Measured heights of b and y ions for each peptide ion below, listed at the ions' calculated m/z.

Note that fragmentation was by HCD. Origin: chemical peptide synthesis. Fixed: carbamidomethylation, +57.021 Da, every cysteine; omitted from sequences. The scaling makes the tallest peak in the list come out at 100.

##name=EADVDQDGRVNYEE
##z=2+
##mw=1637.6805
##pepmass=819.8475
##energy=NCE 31
ProductMz;Abund;ion
148.06;40;y1
201.09;13;b2
277.10;22;y2
316.11;76;b3
415.18;13;b4
440.17;16;y3
530.21;5;b5
681.80;6;b12++
809.38;6;y6
866.40;51;y7
981.43;38;y8
986.42;19;b9
1085.49;12;b10
1109.49;37;y9
1199.53;28;b11
1224.51;100;y10
1323.58;21;y11
1362.59;10;b12
1438.61;16;y12

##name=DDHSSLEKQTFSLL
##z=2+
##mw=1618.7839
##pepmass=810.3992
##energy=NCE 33
ProductMz;Abund;ion
132.10;15;y1
245.19;45;y2
332.22;8;y3
368.12;100;b3
455.15;57;b4
456.71;4;b8++
520.74;13;b9++
542.18;28;b5
571.26;23;b10++
644.79;24;b11++
655.27;36;b6
688.31;24;b12++
695.37;13;y12++
744.85;17;b13++
784.31;93;b7
836.49;14;y7
912.41;20;b8
965.53;6;y8
1040.46;13;b9
1141.51;12;b10
1165.65;6;y10
1252.68;6;y11
1288.58;9;b11
1375.61;6;b12

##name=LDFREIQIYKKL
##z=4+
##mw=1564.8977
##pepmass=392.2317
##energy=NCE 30
ProductMz;Abund;ion
132.10;13;y1
229.12;13;b2
260.20;93;y2
276.18;12;y4++
331.17;7;b5++
332.72;9;y5++
388.29;43;y3
396.75;3;y6++
446.60;31;y10+++
484.95;35;y11+++
551.36;66;y4
595.87;8;y9++
661.33;100;b5
664.44;33;y5
792.50;9;y6
902.47;18;b7

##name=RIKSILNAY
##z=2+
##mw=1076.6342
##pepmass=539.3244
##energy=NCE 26
ProductMz;Abund;ion
182.08;29;y1
253.12;43;y2
367.16;14;y3
413.27;14;b7++
448.79;100;b8++
598.40;29;b5
711.49;71;b6
825.53;29;b7

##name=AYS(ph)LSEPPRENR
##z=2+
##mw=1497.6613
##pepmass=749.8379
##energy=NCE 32
ProductMz;Abund;ion
175.12;22;y1
289.16;32;y2
384.71;100;y6++
449.23;7;y7++
492.75;15;y8++
549.29;25;y9++
768.41;31;y6
984.49;8;y8

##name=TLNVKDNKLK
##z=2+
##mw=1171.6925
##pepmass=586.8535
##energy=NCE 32
ProductMz;Abund;ion
147.11;54;y1
215.14;55;b2
260.20;25;y2
329.18;50;b3
422.77;9;y7++
428.25;12;b4
479.79;72;y8++
502.33;32;y4
513.80;15;b9++
536.33;34;y9++
617.36;44;y5
671.37;14;b6
745.46;81;y6
844.53;43;y7
913.51;15;b8
958.57;100;y8
1026.59;23;b9

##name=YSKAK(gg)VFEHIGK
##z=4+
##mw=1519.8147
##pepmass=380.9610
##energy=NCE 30
ProductMz;Abund;ion
147.11;42;y1
204.13;100;y2
227.64;29;y4++
251.10;7;b2
292.16;3;y5++
317.22;65;y3
365.70;36;y6++
381.55;4;y9+++
415.23;23;y7++
424.25;22;y10+++
450.23;6;b4
453.26;51;y11+++
454.28;69;y4
536.30;15;y8++
571.82;44;y9++
583.32;63;y5
730.39;95;y6
829.46;53;y7

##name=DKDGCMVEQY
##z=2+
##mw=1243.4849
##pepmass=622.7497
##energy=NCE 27
ProductMz;Abund;ion
182.08;88;y1
244.13;13;b2
310.14;37;y2
354.13;5;b6++
359.16;10;b3
403.66;8;b7++
416.18;6;b4
439.18;10;y3
468.18;11;b8++
532.21;4;b9++
538.25;4;y4
576.21;23;b5
669.29;3;y5
707.25;62;b6
806.32;100;b7
935.36;76;b8
1063.42;39;b9

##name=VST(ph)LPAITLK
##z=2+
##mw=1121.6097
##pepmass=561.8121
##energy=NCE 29
ProductMz;Abund;ion
147.11;17;y1
187.11;20;b2
260.20;7;y2
321.71;18;y6++
361.24;11;y3
368.12;14;b3
378.25;8;y7++
512.28;12;y9++
642.42;100;y6
755.50;12;y7
1023.55;8;y9

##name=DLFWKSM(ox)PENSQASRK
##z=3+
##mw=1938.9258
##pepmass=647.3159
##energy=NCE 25
ProductMz;Abund;ion
229.12;67;b2
376.19;22;b3
395.71;11;y7++
461.28;22;y4
508.76;44;y9++
589.34;11;y5
625.79;33;y11++
676.37;22;y6
689.84;67;y12++
782.88;100;y13++
790.42;33;y7
856.41;100;y14++
924.43;11;b7

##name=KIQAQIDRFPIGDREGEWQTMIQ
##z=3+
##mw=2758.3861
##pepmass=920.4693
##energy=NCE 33
ProductMz;Abund;ion
147.08;100;y1
242.19;9;b2
260.16;42;y2
370.24;7;b3
391.20;2;y3
477.28;4;b8++
655.88;3;b11++
797.45;11;b7
819.96;3;b14++
884.48;6;b15++
953.55;3;b8
977.51;15;b17++
981.98;10;y16++
1039.49;4;y17++
1070.55;13;b18++
1096.03;4;y18++
1134.58;20;b19++
1160.06;4;y19++
1185.10;18;b20++
1195.58;12;y20++
1250.62;28;b21++
1259.61;11;y21++
1277.59;6;y10
1307.17;4;b22++
1316.15;8;y22++
1482.81;3;b13

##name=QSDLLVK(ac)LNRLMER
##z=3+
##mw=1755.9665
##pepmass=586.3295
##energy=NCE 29
ProductMz;Abund;ion
175.12;5;y1
216.10;2;b2
331.12;2;b3
409.72;2;y6++
466.26;12;y7++
548.29;1;y4
551.31;52;y8++
600.85;100;y9++
657.39;83;y10++
713.93;19;y11++
771.45;40;y12++
814.96;27;y13++

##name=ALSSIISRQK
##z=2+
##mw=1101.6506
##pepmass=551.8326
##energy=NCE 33
ProductMz;Abund;ion
147.11;4;y1
185.13;41;b2
272.16;10;b3
275.17;2;y2
316.20;4;y5++
359.19;7;b4
372.74;7;y6++
416.26;12;y7++
431.27;6;y3
459.77;44;y8++
472.28;3;b5
516.31;13;y9++
518.30;43;y4
631.39;83;y5
744.47;30;y6
828.49;4;b8
831.50;38;y7
918.54;100;y8
956.55;2;b9
1031.62;1;y9

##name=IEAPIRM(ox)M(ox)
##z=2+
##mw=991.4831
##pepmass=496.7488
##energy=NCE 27
ProductMz;Abund;ion
166.05;6;y1
243.13;100;b2
313.09;2;y2
314.17;26;b3
340.17;58;y5++
375.69;43;y6++
411.22;1;b4
440.21;1;y7++
469.19;9;y3
582.27;9;y4
679.33;88;y5
750.36;95;y6
827.44;2;b7
879.41;25;y7